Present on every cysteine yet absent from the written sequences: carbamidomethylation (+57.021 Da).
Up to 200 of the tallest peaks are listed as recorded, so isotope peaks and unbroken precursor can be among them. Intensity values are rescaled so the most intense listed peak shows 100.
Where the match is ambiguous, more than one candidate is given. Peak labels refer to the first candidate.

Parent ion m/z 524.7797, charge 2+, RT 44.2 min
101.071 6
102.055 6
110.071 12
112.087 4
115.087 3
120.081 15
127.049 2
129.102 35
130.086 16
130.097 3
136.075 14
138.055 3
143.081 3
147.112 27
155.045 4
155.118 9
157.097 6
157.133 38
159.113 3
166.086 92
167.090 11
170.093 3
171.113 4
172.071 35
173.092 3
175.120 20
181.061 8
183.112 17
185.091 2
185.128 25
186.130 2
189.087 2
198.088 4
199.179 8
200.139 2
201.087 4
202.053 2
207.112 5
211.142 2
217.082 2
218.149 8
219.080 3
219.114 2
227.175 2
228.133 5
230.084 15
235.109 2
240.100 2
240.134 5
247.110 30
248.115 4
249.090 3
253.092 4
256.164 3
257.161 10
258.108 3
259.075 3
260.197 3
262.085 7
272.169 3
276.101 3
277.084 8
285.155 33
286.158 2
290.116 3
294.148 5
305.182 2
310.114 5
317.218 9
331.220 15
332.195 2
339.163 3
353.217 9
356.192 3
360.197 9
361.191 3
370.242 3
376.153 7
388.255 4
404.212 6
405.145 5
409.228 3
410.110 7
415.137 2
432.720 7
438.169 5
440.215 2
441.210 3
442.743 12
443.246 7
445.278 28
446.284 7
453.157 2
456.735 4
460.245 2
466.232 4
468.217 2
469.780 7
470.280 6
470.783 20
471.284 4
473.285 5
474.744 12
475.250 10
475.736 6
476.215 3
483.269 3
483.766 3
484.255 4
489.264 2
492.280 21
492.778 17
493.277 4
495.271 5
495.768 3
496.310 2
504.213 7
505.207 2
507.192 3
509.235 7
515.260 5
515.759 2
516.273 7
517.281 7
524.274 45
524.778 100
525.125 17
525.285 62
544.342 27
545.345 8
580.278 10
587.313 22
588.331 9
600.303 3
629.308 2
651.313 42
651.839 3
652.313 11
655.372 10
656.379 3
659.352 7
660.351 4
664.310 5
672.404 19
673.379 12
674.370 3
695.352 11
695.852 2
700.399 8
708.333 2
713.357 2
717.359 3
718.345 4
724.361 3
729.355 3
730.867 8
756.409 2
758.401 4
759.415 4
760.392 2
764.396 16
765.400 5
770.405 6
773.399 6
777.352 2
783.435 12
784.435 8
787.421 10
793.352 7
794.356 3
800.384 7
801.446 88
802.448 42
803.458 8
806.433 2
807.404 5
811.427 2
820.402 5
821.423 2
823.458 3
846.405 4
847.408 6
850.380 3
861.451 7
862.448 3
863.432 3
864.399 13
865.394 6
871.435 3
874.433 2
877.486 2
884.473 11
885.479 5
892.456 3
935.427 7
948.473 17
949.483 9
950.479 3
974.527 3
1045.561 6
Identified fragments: y1 147.11; y2 294.15; y4 509.24; y5 580.28; y6 651.31; y7 764.40; y8 877.49; b2 172.07; b3 285.16; y1-H2O 129.10; y1-NH3 130.09; y5-CH4SO 516.27; y6-CH4SO 587.31; y7-CH4SO 700.40; b2-NH3 155.05; a3 257.16; p-CH4SO++ 492.78; p++ 524.78; imm. Q 101.07; b3 13C 286.16; p-CH4SO++ 13C 493.28; y6 13C 652.31; y7 13C 765.40
Candidate: GNLIAASQM(ox)K
Match probability: 90%
Theoretical neutral mass: 1047.5383 Da | Error: +6.3 ppm | Share of listed intensity explained: 23% | Cleavages seen: 7 of 9 | Residues the ladder does not order: G1-N2, S7-Q8
Probably co-isolated: VM(ox)EQVGAGIK (2+, m/z 524.28): b2 247.11; y2 260.20; y3 317.22; b3 376.15; y4 388.26; y5 445.28; b4 504.21; y6 544.34; y7 672.40; y8 801.45

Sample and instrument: The peptides result from digestion with trypsin. Fragmentation was carried out by HCD, with Orbitrap Exploris 480 as the instrument.